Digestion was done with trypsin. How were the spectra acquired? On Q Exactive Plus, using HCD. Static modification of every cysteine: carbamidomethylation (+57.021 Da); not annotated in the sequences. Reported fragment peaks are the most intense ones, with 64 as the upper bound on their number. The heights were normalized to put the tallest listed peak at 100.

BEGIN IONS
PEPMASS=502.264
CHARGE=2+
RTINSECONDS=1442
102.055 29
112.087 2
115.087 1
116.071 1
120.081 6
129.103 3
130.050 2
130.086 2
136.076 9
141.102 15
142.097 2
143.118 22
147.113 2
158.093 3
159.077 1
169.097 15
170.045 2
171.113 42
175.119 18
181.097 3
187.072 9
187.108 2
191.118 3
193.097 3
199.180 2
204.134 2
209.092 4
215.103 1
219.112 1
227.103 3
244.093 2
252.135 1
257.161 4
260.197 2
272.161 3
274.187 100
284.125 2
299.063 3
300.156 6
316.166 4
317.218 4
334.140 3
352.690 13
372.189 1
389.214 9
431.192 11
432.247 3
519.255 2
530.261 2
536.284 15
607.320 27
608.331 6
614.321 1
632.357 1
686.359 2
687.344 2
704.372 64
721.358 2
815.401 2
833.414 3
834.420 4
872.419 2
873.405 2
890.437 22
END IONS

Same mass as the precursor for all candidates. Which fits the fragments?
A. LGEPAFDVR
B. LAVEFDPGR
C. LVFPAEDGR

(A)

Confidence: 99%
Peak assignments: {"y2": 274.187, "y6": 704.372, "b2": 171.113, "imm(E)": 102.055, "y5": 607.320, "a2": 143.118, "y8": 890.437, "y1": 175.119, "y4": 536.284, "int(PA-28)": 141.102, "int(PA)": 169.097, "y6^2": 352.690, "int(PAFD)": 431.192, "int(GE)": 187.072, "y3": 389.214, "imm(F)": 120.081, "b3": 300.156, "int(PAF)": 316.166, "int(EP-18)": 209.092, "y2-17": 257.161, "y7": 833.414, "int(EP)": 227.103, "int(AFD)": 334.140, "int(AF-28)": 191.118, "a3": 272.161, "y1-17": 158.093, "y6-17": 687.344, "y8-18": 872.419, "y4-17": 519.255, "int(PAFDV)": 530.261, "y8-17": 873.405, "int(GEP)": 284.125, "y6-18": 686.359, "int(DV-28)": 187.108, "y7-18": 815.401, "imm(R-17)": 112.087, "int(GE-28)": 159.077, "int(DV)": 215.103, "y3-17": 372.189, "int(AF)": 219.112}